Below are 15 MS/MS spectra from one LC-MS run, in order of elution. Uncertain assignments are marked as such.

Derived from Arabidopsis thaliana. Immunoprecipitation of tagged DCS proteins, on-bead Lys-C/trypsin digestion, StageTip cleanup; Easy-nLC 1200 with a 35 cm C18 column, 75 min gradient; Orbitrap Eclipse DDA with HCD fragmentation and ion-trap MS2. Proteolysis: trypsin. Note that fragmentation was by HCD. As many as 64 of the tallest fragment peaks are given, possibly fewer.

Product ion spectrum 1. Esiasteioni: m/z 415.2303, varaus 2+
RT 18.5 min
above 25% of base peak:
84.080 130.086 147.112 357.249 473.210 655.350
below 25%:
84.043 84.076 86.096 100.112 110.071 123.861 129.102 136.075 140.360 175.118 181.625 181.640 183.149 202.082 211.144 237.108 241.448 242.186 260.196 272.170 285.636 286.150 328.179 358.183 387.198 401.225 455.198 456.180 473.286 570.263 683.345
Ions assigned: 147.112: y1 +K, 260.196: y2 +I, 357.249: y3 +P, 358.183: b3 +RNS, 473.210: b4 +D, 237.108: b4 2+, 570.263: b5 +P, 285.636: b5 2+, 683.345: b6 +I, 129.102: y1-H2O, 130.086: y1-NH3, 242.186: y2-H2O, 455.198: b4-H2O, 456.180: b4-NH3, 655.350: a6, 183.149: internal-PI-CO, 202.082: internal-NS, 211.144: internal-PI, 84.080: K-NH3 immonium, 86.096: L/I immonium
Best match: RNSDPIK
Conf.: 70%

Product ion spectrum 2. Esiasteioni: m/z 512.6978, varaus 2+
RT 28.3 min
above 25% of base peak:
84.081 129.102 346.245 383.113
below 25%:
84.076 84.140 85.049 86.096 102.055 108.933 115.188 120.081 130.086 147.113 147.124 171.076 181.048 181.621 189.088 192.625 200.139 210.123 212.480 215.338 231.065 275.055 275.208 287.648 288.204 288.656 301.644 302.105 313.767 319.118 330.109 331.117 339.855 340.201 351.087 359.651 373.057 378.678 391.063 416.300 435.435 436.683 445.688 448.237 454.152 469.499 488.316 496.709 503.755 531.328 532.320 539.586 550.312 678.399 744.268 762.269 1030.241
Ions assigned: no ion series assigned
Best match: not identified

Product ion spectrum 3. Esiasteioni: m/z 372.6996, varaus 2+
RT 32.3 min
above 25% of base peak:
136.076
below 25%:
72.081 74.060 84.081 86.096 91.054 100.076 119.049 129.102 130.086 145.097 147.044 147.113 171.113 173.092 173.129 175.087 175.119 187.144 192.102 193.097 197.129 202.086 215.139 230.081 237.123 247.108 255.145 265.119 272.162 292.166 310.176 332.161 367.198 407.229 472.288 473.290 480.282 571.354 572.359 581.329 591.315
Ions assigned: no ion series assigned
Best match: unidentified

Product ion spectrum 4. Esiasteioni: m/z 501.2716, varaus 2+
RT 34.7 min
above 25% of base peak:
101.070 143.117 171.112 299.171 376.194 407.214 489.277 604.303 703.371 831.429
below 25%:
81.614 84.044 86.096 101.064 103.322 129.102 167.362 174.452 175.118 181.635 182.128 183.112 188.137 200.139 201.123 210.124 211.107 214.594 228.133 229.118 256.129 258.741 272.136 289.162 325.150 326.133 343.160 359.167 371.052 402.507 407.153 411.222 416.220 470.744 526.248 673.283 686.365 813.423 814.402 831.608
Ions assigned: no ion series assigned
Best match: unknown

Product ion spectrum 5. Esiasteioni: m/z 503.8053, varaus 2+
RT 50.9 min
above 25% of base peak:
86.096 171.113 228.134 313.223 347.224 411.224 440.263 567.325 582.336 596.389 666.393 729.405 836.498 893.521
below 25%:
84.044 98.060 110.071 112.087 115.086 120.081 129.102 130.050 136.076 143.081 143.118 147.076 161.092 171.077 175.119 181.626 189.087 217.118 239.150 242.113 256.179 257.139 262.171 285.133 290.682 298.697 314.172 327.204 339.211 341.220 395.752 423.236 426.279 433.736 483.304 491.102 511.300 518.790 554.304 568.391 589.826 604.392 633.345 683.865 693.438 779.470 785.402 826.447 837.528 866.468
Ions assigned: no ion series assigned
Best match: no peptide assigned

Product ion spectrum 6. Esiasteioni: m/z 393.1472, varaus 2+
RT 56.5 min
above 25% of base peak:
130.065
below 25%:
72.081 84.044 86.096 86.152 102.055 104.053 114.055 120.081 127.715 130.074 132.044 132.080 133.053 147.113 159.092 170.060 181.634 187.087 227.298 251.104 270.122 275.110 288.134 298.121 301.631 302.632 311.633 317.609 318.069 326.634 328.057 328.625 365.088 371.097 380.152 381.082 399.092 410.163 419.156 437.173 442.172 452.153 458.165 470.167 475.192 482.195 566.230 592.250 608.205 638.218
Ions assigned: no ion series assigned
Best match: unidentified

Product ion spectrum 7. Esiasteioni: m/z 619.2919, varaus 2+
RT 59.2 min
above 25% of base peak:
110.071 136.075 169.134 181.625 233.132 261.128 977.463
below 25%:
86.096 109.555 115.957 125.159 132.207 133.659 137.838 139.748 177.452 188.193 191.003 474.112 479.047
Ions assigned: no ion series assigned
Best match: unidentified

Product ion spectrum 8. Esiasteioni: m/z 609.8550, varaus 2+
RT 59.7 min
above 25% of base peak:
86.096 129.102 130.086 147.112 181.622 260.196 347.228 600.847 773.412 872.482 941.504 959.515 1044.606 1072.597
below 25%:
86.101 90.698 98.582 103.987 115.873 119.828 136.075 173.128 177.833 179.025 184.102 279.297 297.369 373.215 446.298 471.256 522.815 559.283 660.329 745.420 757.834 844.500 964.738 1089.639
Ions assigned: 147.112: y1 +K, 260.196: y2 +L, 347.228: y3 +S, 446.298: y4 +V, 559.283: b5, 660.329: b6 +T, 773.412: b7 +I, 872.482: b8 +V, 959.515: b9 +S, 1072.597: b10 +L, 129.102: y1-H2O, 130.086: y1-NH3, 941.504: b9-H2O, 471.256: b9-H2O 2+, 745.420: a7, 1044.606: a10, 600.847: parent-H2O 2+, 86.096: L/I immonium
Best match: SSLRDTIVSLK
Conf.: 99%
Theoretical neutral mass: 1217.6980 Da
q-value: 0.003

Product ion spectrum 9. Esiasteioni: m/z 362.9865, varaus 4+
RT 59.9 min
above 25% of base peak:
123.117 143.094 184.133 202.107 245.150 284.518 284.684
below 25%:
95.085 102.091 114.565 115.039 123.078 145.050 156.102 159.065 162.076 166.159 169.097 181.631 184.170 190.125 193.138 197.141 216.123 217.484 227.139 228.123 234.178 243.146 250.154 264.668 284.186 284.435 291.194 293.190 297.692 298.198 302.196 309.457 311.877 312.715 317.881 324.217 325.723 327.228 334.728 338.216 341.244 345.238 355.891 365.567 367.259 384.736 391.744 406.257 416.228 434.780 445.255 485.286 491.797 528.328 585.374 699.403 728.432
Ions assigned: no ion series assigned
Best match: no confident match

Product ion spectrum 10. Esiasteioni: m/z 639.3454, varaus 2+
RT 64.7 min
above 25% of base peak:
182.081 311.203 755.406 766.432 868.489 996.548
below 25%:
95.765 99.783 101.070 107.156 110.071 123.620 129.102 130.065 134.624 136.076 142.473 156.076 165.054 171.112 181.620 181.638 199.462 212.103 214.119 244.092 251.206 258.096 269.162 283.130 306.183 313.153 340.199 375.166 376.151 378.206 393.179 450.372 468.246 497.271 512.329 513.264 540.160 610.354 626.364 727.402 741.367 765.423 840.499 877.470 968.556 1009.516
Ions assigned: no ion series assigned
Best match: not identified

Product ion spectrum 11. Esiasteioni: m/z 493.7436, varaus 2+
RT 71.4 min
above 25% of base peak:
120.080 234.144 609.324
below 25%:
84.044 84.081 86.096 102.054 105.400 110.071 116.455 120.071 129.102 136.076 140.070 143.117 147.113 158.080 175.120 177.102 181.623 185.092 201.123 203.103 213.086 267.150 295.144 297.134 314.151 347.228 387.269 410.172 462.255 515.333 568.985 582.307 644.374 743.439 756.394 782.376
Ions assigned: 147.113: y1 +K, 234.144: y2 +S, 347.228: y3 +I, 462.255: y4 +D, 609.324: y5 +F, 756.394: y6 +F, 129.102: y1-H2O, 213.086: b2-H2O, 102.054: a1, 203.103: a2, 201.123: internal-IS, 267.150: internal-FF-CO, 295.144: internal-FF, 410.172: internal-FFD, 84.044: E-H2O immonium, 84.081: K-NH3 immonium, 86.096: L/I immonium, 120.080: F immonium
Best match: ETFFDISK
Conf.: 95%
Theoretical neutral mass: 985.4757 Da
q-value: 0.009

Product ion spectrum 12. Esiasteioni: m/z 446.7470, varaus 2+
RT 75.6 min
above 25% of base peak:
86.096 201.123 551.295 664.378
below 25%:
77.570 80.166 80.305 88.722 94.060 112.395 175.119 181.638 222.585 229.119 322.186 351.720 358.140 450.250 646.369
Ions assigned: 175.119: y1 +R, 322.186: y2 +F, 450.250: y3 +Q, 551.295: y4 +T, 664.378: y5 +L, 229.119: b2 +DL, 646.369: y5-H2O, 201.123: a2, 86.096: L/I immonium
Best match: DLLTQFR
Conf.: 90%
Theoretical neutral mass: 891.4814 Da
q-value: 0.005

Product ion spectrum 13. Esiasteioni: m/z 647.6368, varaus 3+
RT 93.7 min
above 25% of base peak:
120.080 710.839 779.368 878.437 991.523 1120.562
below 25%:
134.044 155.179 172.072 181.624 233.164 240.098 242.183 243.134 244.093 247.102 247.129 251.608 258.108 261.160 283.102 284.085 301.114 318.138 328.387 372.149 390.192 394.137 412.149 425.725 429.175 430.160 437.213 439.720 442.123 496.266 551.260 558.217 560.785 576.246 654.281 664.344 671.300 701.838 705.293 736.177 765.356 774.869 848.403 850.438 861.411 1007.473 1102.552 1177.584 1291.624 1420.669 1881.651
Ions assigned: no ion series assigned
Best match: no reliable match

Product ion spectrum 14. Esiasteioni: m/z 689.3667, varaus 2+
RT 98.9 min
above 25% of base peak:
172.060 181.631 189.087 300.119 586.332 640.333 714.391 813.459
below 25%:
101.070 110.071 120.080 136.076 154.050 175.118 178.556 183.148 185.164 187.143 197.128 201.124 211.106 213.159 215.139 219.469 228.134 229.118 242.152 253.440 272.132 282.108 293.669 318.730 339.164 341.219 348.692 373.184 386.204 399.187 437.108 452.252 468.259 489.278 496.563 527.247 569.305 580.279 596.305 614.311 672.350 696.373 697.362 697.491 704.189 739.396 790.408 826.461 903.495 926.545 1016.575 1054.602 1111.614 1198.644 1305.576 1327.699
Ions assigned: no ion series assigned
Best match: none found

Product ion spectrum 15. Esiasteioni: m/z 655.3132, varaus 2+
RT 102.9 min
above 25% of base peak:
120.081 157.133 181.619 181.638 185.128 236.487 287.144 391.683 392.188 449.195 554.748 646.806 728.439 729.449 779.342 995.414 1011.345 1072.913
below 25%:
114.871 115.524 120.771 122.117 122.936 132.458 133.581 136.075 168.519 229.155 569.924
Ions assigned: no ion series assigned
Best match: no reliable match